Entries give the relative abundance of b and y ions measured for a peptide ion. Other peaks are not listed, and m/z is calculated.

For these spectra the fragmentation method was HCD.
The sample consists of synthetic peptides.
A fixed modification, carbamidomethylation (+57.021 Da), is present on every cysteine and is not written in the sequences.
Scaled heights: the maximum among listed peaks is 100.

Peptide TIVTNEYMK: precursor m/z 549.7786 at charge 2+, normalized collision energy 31
884.418 (I=100) = y7
215.139 (I=60) = b2
785.350 (I=40) = y6
441.217 (I=15) = y3
684.302 (I=12) = y5
278.153 (I=8) = y2
147.113 (I=6) = y1
570.259 (I=5) = y4
314.207 (I=4) = b3
997.502 (I=2) = y8
442.713 (I=1) = y7(2+)
658.341 (I=1) = b6
393.179 (I=1) = y6(2+)
499.255 (I=1) = y8(2+)
415.255 (I=1) = b4
821.404 (I=1) = b7
952.444 (I=1) = b8
529.298 (I=1) = b5

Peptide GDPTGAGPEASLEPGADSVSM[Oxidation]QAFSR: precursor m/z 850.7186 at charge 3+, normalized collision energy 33
842.383 (I=100) = y7
684.814 (I=67) = y13(2+)
1182.527 (I=60) = b13
1368.621 (I=45) = y13
499.215 (I=33) = b6
409.219 (I=32) = y3
1143.510 (I=32) = y10
1028.483 (I=31) = y9
608.315 (I=29) = y5
480.257 (I=26) = y4
262.151 (I=25) = y2
428.178 (I=23) = b5
175.119 (I=23) = y1
1271.568 (I=17) = y12
941.451 (I=17) = y8
1053.485 (I=17) = b12
853.369 (I=16) = b10
755.350 (I=15) = y6
556.236 (I=14) = b7
940.401 (I=12) = b11
782.332 (I=9) = b9
1214.547 (I=8) = y11
421.695 (I=7) = y7(2+)
371.156 (I=4) = b4
173.056 (I=4) = b2
471.229 (I=3) = y8(2+)
270.108 (I=3) = b3

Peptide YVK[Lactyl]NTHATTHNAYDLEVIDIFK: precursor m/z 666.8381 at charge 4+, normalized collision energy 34
844.887 (I=100) = b14(2+)
147.113 (I=93) = y1
294.181 (I=64) = y2
635.376 (I=60) = y5
263.139 (I=58) = b2
734.445 (I=54) = y6
522.292 (I=51) = y4
863.487 (I=49) = y7
447.218 (I=43) = b11(3+)
670.323 (I=37) = b11(2+)
407.265 (I=33) = y3
1091.598 (I=32) = y9
705.842 (I=31) = b12(2+)
965.950 (I=24) = b16(2+)
563.594 (I=21) = b14(3+)
1254.662 (I=20) = y10
470.897 (I=19) = b12(3+)
463.255 (I=19) = b3
976.571 (I=17) = y8
901.429 (I=16) = b15(2+)
613.302 (I=15) = b10(2+)
787.373 (I=9) = b13(2+)
1225.596 (I=7) = b10
886.442 (I=6) = b7
367.726 (I=6) = y6(2+)
925.470 (I=6) = y16(2+)
525.251 (I=4) = b13(3+)

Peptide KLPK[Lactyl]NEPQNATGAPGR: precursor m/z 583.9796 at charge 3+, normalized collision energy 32
558.299 (I=100) = y6
457.252 (I=100) = y5
743.379 (I=52) = y8
782.441 (I=47) = b6
175.119 (I=43) = y1
629.337 (I=43) = y7
561.301 (I=41) = b9(2+)
329.193 (I=27) = y3
242.186 (I=22) = b2
647.344 (I=21) = b11(2+)
400.230 (I=18) = y4
754.876 (I=18) = y14(2+)
165.100 (I=16) = y3(2+)
504.280 (I=15) = b8(2+)
596.820 (I=15) = b10(2+)
391.724 (I=14) = b6(2+)
270.181 (I=13) = b4(2+)
440.250 (I=10) = b7(2+)
315.172 (I=10) = y7(2+)
871.438 (I=9) = y9
539.355 (I=8) = b4
484.749 (I=6) = y10(2+)
1007.552 (I=5) = b8
339.239 (I=3) = b3
232.140 (I=3) = y2
968.491 (I=2) = y10
1192.632 (I=2) = b10
327.203 (I=2) = b5(2+)
1121.595 (I=1) = b9

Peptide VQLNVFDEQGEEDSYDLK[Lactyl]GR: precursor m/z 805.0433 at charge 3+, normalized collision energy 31
545.341 (I=100) = y4
228.134 (I=99) = b2
232.140 (I=90) = y2
660.367 (I=83) = y5
823.431 (I=65) = y6
432.257 (I=63) = y3
1025.490 (I=59) = y8
910.463 (I=57) = y7
554.330 (I=51) = b5
1154.532 (I=46) = y9
701.398 (I=42) = b6
175.119 (I=42) = y1
455.261 (I=31) = b4
1340.596 (I=25) = y11
1283.575 (I=24) = y10
341.218 (I=21) = b3
945.468 (I=14) = b8
273.174 (I=11) = y4(2+)
412.219 (I=10) = y6(2+)
1073.526 (I=6) = b9
330.687 (I=3) = y5(2+)
816.425 (I=3) = b7
1590.692 (I=3) = b14
1712.725 (I=2) = y14
1091.495 (I=2) = b18(2+)
1753.755 (I=2) = b15
799.352 (I=2) = y13(2+)
642.291 (I=1) = y10(2+)
1259.590 (I=1) = b11

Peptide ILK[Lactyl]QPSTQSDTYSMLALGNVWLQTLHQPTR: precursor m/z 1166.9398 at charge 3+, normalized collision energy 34
427.292 (I=100) = b3
1279.691 (I=67) = y10
1549.823 (I=64) = y13
373.219 (I=58) = y3
980.527 (I=41) = y8
1093.611 (I=40) = y9
638.337 (I=39) = y5
1472.735 (I=35) = y26(2+)
1662.907 (I=30) = y14
852.469 (I=29) = y7
501.278 (I=29) = y4
1733.945 (I=23) = y15
175.119 (I=23) = y1
751.421 (I=18) = y6
227.175 (I=15) = b2
1378.759 (I=15) = y11
555.350 (I=15) = b4
1492.802 (I=14) = y12
1847.029 (I=8) = y16
1165.110 (I=8) = y20(2+)
547.309 (I=7) = y9(2+)
640.349 (I=5) = y10(2+)
831.957 (I=4) = y14(2+)
636.328 (I=4) = b11(2+)
1266.139 (I=4) = y22(2+)

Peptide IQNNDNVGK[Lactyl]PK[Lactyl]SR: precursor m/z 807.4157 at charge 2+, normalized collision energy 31
559.320 (I=100) = y4
816.457 (I=68) = y6
1372.682 (I=22) = y11
242.150 (I=21) = b2
1029.569 (I=20) = y8
915.526 (I=18) = y7
262.151 (I=11) = y2
1258.639 (I=10) = y10
1144.596 (I=9) = y9
759.436 (I=8) = y5
175.119 (I=7) = y1
585.263 (I=4) = b5
798.374 (I=3) = b7
699.306 (I=3) = b6
356.193 (I=3) = b3
462.267 (I=3) = y3
470.236 (I=2) = b4
1055.512 (I=2) = b9
750.874 (I=1) = y12(2+)
1500.740 (I=1) = y12
515.288 (I=1) = y8(2+)
408.732 (I=1) = y6(2+)
855.396 (I=1) = b8

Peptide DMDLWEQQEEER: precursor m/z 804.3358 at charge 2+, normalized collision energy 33
362.102 (I=100) = b3
1133.486 (I=99) = y8
947.406 (I=85) = y7
818.364 (I=37) = y6
247.075 (I=37) = b2
175.119 (I=18) = y1
690.305 (I=18) = y5
1361.597 (I=16) = y10
1246.570 (I=16) = y9
304.162 (I=14) = y2
562.247 (I=11) = y4
475.186 (I=11) = b4
433.204 (I=9) = y3
661.265 (I=3) = b5
790.308 (I=2) = b6

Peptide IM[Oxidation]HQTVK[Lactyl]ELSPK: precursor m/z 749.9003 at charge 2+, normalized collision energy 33
244.166 (I=100) = y2
619.841 (I=71) = y10(2+)
973.556 (I=62) = y8
1101.615 (I=51) = y9
331.198 (I=40) = y3
1238.674 (I=32) = y10
773.440 (I=31) = y6
147.113 (I=21) = y1
398.186 (I=20) = b3
573.324 (I=18) = y5
872.509 (I=18) = y7
261.127 (I=13) = b2
444.282 (I=11) = y4
526.244 (I=11) = b4
1055.519 (I=8) = b8
693.358 (I=8) = y11(2+)
926.476 (I=7) = b7
1255.635 (I=6) = b10

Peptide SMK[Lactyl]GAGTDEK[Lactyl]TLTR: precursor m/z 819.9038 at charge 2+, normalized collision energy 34
1220.612 (I=100) = y11
1092.553 (I=56) = y9
1163.590 (I=26) = y10
419.196 (I=19) = b3
934.484 (I=16) = y7
819.457 (I=14) = y6
1420.728 (I=13) = y12
1035.532 (I=13) = y8
690.414 (I=11) = y5
490.298 (I=10) = y4
175.119 (I=9) = y1
276.167 (I=7) = y2
389.251 (I=6) = y3
219.080 (I=4) = b2
476.217 (I=4) = b4
710.868 (I=4) = y12(2+)
547.254 (I=2) = b5
776.388 (I=1) = y13(2+)
582.299 (I=1) = y10(2+)
604.276 (I=1) = b6
610.810 (I=1) = y11(2+)

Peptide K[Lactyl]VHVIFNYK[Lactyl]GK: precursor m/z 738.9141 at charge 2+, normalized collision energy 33
941.509 (I=100) = y7
437.251 (I=94) = b3
589.322 (I=69) = y9(2+)
1040.578 (I=53) = y8
204.134 (I=49) = y2
536.319 (I=47) = b4
828.425 (I=46) = y6
404.250 (I=46) = y3
1177.636 (I=45) = y9
1073.578 (I=34) = b8
649.403 (I=32) = b5
910.515 (I=26) = b7
681.357 (I=20) = y5
567.314 (I=19) = y4
796.472 (I=15) = b6
147.113 (I=12) = y1
300.192 (I=10) = b2
1273.694 (I=10) = b9
638.856 (I=5) = y10(2+)
1276.705 (I=4) = y10
1330.715 (I=4) = b10
455.761 (I=2) = b7(2+)

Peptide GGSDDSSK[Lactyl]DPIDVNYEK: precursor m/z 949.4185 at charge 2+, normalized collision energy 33
977.494 (I=100) = y8
1092.521 (I=38) = y9
553.262 (I=36) = y4
767.357 (I=31) = y6
652.330 (I=25) = y5
1292.637 (I=16) = y10
439.219 (I=15) = y3
276.155 (I=11) = y2
1379.669 (I=11) = y11
432.136 (I=10) = b5
147.113 (I=10) = y1
1466.701 (I=9) = y12
519.168 (I=8) = b6
317.109 (I=7) = b4
921.343 (I=7) = b9
202.082 (I=6) = b3
806.316 (I=4) = b8
606.200 (I=3) = b7
880.441 (I=3) = y7
1131.480 (I=2) = b11
115.050 (I=2) = b2